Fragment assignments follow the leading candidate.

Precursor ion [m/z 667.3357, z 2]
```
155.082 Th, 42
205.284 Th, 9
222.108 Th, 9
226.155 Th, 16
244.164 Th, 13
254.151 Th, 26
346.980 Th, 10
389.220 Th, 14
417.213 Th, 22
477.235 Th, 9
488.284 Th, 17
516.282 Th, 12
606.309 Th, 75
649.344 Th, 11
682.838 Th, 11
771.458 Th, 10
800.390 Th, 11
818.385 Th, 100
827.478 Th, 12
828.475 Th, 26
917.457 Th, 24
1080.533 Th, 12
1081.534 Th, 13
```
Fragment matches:
818.385 y8
606.309 y6
155.082 b2
254.151 b3
917.457 y9
417.213 b4
488.284 a5
226.155 a3
389.220 a4
516.282 b5
Peptide: GPVYVPDPTSSSK, probability 90%
Mods: none; Formula: C59H92N14O21; Cleavages seen: 5 of 12; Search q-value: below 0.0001; Source protein: Tyrosine-protein kinase HCK (Hck, P08103); Protein positions: 47-59; Measured neutral mass: 1332.657 Da; Order not shown by the fragments: G1-P2, P6-D7, P8-K13

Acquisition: The sample was sourced from Mus musculus. Digestion of the proteins employed trypsin. Instrument and fragmentation method: Orbitrap Exploris 480, HCD.